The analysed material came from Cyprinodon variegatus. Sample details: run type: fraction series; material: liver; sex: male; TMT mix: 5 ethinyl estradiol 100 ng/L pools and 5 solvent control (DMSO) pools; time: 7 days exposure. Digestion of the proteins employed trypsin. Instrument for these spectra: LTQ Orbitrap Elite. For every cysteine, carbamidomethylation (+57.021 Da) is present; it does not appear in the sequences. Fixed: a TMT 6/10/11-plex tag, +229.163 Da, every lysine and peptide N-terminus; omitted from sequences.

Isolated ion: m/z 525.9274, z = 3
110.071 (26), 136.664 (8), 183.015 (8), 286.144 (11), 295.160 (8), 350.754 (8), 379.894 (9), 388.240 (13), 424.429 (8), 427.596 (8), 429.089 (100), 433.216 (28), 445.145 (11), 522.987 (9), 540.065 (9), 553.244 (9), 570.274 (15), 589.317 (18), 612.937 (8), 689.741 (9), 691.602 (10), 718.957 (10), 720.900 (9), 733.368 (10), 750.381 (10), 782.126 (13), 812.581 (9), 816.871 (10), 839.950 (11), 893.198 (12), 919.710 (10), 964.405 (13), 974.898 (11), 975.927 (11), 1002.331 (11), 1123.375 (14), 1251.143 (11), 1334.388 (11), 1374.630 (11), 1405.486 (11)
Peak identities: y4 = 433.22; y5 +H = 570.27; b2 +AS = 388.24; b4 +SN = 589.32; b6 +SG = 733.37; y5-NH3 = 553.24; immonium H = 110.07
Sequences that fit:
  ASSNSGSSVHGNSR	good, 90%
Modified residues: only the fixed ones | Chemical formula: C58[13C]4H103N22[15N]O25 | Theoretical neutral mass: 1574.7600 Da | Precursor mass error: +0.2 ppm | Matched intensity: 22% | Bond coverage: 5 of 13 | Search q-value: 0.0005 | Species: Cyprinodon variegatus